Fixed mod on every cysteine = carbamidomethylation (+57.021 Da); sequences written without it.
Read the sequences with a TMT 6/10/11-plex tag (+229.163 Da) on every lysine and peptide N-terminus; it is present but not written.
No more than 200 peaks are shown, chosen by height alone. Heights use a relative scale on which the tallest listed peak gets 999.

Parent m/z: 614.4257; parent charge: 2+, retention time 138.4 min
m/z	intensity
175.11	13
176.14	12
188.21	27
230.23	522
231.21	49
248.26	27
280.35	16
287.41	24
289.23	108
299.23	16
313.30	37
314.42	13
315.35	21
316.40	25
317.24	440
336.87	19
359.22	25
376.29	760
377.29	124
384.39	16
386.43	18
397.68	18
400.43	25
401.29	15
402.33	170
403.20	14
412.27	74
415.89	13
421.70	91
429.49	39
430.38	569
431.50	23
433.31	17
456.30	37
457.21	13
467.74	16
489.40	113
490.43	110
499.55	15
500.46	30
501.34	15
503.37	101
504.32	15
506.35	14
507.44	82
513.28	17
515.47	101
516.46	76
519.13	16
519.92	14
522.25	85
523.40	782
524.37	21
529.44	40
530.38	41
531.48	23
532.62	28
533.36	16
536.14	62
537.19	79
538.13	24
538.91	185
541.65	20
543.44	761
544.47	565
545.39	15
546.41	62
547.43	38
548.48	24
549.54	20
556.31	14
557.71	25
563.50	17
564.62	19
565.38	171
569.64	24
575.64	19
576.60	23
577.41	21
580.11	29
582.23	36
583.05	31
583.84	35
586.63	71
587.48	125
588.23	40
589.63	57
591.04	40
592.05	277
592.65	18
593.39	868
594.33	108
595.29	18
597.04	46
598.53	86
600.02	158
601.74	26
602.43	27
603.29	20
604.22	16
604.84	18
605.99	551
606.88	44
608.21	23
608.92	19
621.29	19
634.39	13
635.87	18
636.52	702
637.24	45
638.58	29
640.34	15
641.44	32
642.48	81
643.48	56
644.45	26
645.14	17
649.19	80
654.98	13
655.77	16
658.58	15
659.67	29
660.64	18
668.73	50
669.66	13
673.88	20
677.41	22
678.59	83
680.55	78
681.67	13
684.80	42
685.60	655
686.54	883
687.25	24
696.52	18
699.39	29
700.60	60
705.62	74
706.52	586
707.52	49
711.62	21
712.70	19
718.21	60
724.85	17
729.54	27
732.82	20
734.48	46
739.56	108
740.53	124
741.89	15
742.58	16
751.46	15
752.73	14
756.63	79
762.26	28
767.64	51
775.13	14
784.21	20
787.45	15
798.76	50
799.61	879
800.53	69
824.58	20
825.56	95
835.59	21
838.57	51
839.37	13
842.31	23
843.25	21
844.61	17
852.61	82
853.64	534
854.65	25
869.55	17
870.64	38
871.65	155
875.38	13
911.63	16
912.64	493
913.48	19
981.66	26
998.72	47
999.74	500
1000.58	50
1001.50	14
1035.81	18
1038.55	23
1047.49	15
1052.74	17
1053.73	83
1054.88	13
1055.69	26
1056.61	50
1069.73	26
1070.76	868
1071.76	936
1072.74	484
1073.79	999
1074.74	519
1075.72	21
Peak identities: 289.23: a1 | 317.24: b1 | 376.29: y1 | 377.29: y1 M+1 | 402.33: a2 | 412.27: b2-H2O | 430.38: b2 | 431.50: b2 M+1 | 489.40: y2 | 515.47: a3 | 543.44: b3 | 642.48: b4 | 685.60: y4 | 739.56: b5 | 852.61: b6
Potential peptides:
1) SLIVPLK [tentative, 40%]
2) SLLVPIK [tentative, 40%]
3) SLIPVIK [doubtful, 10%]
Neutral mass: 1226.837 Da

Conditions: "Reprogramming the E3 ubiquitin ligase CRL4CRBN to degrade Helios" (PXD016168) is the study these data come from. The sample was sourced from Homo sapiens. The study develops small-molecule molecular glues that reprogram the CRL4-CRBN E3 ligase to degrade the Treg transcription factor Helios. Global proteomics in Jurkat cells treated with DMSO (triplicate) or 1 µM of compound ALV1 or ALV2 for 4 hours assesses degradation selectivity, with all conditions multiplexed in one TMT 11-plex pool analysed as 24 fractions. Recorded for this sample: run type: fraction series; strain: Jurkat; material: cells; health: T-cell acute lymphoblastic leukemia cell line; time: 4 hours; tmt channels: vehicle (DMSO) x3, ALV1 1 µM, ALV2 1 µM; fraction: 16. The protease used was trypsin. Spectra were acquired by CID fragmentation; the instrument was Orbitrap Fusion Lumos. Fragment m/z values are accurate only to about 0.5.